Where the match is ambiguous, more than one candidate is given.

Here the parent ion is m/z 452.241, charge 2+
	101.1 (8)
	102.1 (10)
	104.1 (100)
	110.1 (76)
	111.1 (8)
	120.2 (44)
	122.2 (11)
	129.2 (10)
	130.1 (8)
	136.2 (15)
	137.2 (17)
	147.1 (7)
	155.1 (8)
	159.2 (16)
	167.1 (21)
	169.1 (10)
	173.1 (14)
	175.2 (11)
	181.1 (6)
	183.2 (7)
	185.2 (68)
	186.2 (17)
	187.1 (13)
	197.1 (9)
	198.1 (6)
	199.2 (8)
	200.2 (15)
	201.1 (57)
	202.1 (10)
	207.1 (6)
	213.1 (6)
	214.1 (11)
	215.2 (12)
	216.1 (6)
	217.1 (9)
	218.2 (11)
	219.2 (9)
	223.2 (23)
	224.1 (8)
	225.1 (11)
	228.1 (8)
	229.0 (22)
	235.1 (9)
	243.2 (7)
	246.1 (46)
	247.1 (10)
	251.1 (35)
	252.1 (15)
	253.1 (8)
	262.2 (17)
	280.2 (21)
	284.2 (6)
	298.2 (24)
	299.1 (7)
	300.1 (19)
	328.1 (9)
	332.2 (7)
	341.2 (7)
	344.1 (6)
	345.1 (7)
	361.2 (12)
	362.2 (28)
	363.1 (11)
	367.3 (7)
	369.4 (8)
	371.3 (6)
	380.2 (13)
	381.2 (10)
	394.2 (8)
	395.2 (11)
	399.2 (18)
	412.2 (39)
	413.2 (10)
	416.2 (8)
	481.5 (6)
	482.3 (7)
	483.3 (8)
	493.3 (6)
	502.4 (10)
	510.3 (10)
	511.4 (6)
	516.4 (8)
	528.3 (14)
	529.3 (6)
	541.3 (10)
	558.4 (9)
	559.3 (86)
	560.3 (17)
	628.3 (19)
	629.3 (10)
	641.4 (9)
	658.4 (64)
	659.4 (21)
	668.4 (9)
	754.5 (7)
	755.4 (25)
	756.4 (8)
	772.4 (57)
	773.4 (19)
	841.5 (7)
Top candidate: MNVFNIR(+10.01) (99%)
Modifications: a heavy SILAC label on R7 | Molecular formula: C33[13C]6H64N8[15N]4O10S | Backbone bonds with an ion: 6 of 6 | Source protein: Pseudouridylate synthase PUS7L (PUS7L, Q9H0K6) | Neutral mass: 902.467 Da
Interpreted peaks: imm. F 120.2, y(1)-H2O 167.1, y(1) 185.2, a(2) 218.2, b(2)-H2O 228.1, b(2)-NH3 229.0, b(2) 246.1, y(2)-H2O or y(4)(2+) 280.2, y(2) 298.2, b(3)-NH3 328.1, b(3) 345.1, y(3)-H2O 394.2, y(3)-NH3 395.2, y(3) 412.2, y(3) M+1 413.2, y(4) 559.3, y(4) M+1 560.3, y(5)-NH3 641.4, y(5) 658.4, y(5) M+1 659.4, y(6)-H2O 754.5, y(6)-NH3 755.4, y(6)-NH3 M+1 756.4, y(6) 772.4, y(6) M+1 773.4

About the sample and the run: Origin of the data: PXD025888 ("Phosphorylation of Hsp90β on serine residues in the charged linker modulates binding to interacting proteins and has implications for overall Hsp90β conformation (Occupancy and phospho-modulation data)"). The material is from Homo sapiens. The mass spectrometer used for acquisition was Orbitrap Fusion. Fragment tolerance: 0.5 m/z.